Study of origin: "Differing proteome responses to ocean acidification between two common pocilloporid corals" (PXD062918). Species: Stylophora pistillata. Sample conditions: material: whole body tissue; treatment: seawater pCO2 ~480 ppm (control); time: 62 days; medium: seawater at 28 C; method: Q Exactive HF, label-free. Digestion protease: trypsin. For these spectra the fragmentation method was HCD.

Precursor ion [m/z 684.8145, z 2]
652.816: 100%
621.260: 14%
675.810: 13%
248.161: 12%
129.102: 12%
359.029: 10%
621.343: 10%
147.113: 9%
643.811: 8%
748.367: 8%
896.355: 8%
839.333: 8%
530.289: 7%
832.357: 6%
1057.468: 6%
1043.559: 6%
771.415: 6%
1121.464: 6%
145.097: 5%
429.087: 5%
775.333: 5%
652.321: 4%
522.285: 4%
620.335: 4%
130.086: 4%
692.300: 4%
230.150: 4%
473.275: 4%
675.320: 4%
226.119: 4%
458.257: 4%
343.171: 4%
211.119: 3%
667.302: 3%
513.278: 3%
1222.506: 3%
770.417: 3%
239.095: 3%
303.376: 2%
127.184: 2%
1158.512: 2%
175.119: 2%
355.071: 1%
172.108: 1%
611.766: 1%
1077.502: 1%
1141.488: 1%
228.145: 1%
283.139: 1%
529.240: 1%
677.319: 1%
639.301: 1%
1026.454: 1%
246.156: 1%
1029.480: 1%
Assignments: y1+ +K (147.113); y2+ +T (248.161); y4+ +PQ (473.275); y5+ +G (530.289); y6+ +M(ox) (677.319); y7+ +A (748.367); y9+ +YD (1026.454); y10+ +D (1141.488); b2+ +AR (228.145); b3+ +D (343.171); b5+ +YD (621.260); b6+ +A (692.300); b7+ +M(ox) (839.333); b8+ +G (896.355); b10+ +PQ (1121.464); b11+ +T (1222.506); b11++ (611.766); y1-H2O+ (129.102); y1-NH3+ (130.086); y2-H2O+ (230.150); b2-NH3+ (211.119); b7-CH4SO+ (775.333); b8-CH4SO+ (832.357); b10-CH4SO+ (1057.468); b11-CH4SO+ (1158.512); precursor-CH4SO++ (652.816); precursor-H2O++ (675.810); internal GPQ (283.139)
Proposed peptide: ARDYDAM(ox)GPQTK, 99%
PTMs: oxidation on M7
Elemental formula: C56H89N17O21S
Calculated mass: 1367.6140 Da
Matched intensity: 71%
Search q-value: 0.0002
Species: Stylophora pistillata
Precursor neutral mass: 1367.614 Da